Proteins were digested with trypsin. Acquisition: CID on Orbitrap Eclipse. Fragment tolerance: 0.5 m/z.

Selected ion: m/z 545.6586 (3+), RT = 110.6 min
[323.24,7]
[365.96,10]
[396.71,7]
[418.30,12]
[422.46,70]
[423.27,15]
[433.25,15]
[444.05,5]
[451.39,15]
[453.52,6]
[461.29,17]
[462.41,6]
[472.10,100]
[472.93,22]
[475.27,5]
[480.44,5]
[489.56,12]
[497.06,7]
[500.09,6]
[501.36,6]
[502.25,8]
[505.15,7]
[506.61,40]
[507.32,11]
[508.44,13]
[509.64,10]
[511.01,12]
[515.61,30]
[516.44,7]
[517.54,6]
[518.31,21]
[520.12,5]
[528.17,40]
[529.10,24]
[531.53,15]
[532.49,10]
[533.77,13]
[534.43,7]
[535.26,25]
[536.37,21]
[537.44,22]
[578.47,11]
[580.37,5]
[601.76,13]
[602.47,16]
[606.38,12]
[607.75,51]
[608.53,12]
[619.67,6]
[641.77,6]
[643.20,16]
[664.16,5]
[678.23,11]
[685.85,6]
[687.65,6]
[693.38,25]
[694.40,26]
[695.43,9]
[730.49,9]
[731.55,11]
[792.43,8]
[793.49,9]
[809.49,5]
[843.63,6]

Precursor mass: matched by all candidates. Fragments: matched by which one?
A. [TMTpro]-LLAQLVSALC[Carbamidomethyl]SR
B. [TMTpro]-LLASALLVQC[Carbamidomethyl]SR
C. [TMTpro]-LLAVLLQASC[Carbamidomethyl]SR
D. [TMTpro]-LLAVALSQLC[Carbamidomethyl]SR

The peptide is [TMTpro]-LLAQLVSALC[Carbamidomethyl]SR (A).

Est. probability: 99%
Peak identities: y4 = 535.26, y5 = 606.38, y6 = 693.38, y7 = 792.43, y7 2+ = 396.71, y8 2+ = 453.52, b1 = 418.30, b2 = 531.53, b3 = 602.47, b4 = 730.49, b5 = 843.63, b6 2+ = 472.10, b7 2+ = 515.61, b9 2+ = 607.75, b10 2+ = 687.65, y4-NH3 = 518.31, b7-H2O 2+ = 506.61, y3 or b5 2+ = 422.46